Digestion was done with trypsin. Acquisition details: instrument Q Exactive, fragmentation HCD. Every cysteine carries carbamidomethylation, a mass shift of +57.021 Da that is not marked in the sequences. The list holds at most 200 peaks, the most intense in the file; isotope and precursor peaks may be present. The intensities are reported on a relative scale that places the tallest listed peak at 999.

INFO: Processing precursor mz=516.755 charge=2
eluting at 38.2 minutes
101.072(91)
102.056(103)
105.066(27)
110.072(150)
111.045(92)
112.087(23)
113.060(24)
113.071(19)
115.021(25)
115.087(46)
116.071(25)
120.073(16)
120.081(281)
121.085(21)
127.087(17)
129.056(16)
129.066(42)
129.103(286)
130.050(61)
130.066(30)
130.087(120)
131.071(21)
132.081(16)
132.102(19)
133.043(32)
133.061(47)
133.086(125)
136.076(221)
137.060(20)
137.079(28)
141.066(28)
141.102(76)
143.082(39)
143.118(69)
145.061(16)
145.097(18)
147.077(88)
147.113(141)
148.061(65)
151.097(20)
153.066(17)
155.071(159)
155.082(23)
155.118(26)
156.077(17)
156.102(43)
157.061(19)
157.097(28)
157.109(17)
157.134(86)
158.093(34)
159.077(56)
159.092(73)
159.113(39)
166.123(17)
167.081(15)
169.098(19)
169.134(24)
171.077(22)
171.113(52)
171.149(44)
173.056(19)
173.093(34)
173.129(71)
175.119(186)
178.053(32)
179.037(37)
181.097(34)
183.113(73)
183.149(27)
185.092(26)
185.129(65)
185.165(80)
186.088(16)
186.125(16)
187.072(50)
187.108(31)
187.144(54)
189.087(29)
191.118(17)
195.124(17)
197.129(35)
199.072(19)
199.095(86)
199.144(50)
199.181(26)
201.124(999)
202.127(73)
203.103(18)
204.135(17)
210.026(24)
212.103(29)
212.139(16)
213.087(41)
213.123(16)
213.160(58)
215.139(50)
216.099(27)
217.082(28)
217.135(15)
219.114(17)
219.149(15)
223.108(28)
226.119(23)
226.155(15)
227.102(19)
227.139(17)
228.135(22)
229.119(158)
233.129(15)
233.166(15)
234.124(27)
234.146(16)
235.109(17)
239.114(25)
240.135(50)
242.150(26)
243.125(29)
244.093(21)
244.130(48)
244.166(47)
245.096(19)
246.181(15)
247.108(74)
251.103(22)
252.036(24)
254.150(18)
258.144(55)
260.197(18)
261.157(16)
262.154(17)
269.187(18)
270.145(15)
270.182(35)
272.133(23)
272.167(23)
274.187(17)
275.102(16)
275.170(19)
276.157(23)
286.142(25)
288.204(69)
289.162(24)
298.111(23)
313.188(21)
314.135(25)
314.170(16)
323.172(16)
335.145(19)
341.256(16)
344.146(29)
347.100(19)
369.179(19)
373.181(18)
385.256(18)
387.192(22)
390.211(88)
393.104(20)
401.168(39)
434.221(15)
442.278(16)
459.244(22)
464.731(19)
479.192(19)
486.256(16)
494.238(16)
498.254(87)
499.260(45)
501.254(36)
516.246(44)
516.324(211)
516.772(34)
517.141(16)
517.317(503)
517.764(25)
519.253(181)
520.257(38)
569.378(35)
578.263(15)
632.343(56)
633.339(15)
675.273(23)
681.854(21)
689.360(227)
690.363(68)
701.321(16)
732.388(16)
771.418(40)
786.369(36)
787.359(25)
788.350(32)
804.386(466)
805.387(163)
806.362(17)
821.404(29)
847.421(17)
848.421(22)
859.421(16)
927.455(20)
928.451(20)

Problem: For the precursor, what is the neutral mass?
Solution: 1031.495 Da; that is (m/z − 1.00728) times 2.

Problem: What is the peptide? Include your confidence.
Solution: DIDGLETNR
Est. probability: 0.99
Also possible: -

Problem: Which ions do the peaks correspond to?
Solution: [(175.119, "y1"), (289.162, "y2"), (390.211, "y3"), (519.253, "y4"), (632.343, "y5"), (689.360, "y6"), (804.386, "y7"), (459.244, "y8(2+)"), (229.119, "b2"), (344.146, "b3"), (401.168, "b4"), (157.109, "y1-H2O"), (158.093, "y1-NH3"), (272.133, "y2-NH3"), (373.181, "y3-NH3"), (786.369, "y7-H2O"), (787.359, "y7-NH3"), (201.124, "a2"), (286.142, "internal-IDG"), (102.056, "immonium E"), (112.087, "immonium R-NH3"), (202.127, "a2 isotope"), (520.257, "y4 isotope"), (690.363, "y6 isotope"), (805.387, "y7 isotope")]

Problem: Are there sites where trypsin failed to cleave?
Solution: No missed cleavages.

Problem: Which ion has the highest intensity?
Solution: m/z 201.124 is assigned as a2, that is, the first 2 residues (DI), charge 1+, minus CO.